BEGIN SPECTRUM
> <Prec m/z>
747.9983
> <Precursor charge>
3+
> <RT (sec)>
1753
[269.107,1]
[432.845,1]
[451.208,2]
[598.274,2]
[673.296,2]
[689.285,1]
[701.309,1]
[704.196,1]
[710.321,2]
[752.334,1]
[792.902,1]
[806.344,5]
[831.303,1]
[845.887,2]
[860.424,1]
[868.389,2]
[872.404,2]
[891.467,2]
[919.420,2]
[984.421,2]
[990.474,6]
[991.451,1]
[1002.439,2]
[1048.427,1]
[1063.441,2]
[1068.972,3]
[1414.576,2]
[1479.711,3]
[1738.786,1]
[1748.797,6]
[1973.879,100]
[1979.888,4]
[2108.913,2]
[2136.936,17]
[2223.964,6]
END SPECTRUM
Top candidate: THPGGPGSDLAGFFHPDGPEYS
How sure: 0.90
Modified residues: none | Molecular formula: C101H136N26O33 | Calculated monoisotopic mass: 2240.9763 Da | Mass error: -1.4 ppm | Cleavages seen: 8 of 21 | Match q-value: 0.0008 | Measured neutral mass: 2240.973 Da | Cleavage: one end was not made by the enzyme
Peaks accounted for:
- 1048.427: y9
- 1002.439: y20++
- 806.344: b9
- 919.420: b10
- 990.474: b11
- 845.887: b17++
- 1973.879: b20
- 2136.936: b21
- 1068.972: b21++
- 673.296: b8-H2O
- 451.208: b10-H2O++

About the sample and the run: Source species: Sus scrofa domesticus. Experimental condition: material: wound fluid from dressing; time: 24 hours post infection (day 1); extract: endogenous peptides (30 kDa filtrate). The peptides come from proteins digested with trypsin. The mass spectrometer was timsTOF HT.